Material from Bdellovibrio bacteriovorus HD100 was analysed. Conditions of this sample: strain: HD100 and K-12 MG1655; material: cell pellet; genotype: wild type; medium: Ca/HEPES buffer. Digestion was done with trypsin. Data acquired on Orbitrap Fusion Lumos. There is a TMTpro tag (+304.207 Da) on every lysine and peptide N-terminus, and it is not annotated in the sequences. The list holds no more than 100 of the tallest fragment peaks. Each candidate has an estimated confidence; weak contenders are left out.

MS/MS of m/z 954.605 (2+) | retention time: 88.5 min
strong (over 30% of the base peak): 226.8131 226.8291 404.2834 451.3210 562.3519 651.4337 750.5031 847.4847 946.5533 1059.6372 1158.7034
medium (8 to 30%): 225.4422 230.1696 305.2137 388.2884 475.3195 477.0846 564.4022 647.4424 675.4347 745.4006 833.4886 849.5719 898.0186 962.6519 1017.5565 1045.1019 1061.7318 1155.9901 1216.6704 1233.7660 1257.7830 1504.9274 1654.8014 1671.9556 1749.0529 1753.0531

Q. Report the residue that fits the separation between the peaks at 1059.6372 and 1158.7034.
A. Taking the difference yields 99.0662, in agreement with valine (V), residue mass 99.0684.

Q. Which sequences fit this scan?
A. VASIGDVIVVSIK, probability 99%

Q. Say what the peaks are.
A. whole tag at 305.2137, b(1) at 404.2834, y(1) at 451.3210, b(2) at 475.3195, b(3) at 562.3519, y(2) at 564.4022, a(4) at 647.4424, y(3) at 651.4337, b(4) at 675.4347, y(4) at 750.5031, b(6) at 847.4847, y(5) at 849.5719, b(7) at 946.5533, y(6) at 962.6519, b(8) at 1059.6372, y(7) at 1061.7318, b(9) at 1158.7034, y(9) at 1233.7660, b(10) at 1257.7830, y(12) at 1504.9274

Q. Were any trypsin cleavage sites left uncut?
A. Count: 0.

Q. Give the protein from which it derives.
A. Large ribosomal subunit protein uL14 (rplN, Q6MJ24), residues 32 to 44.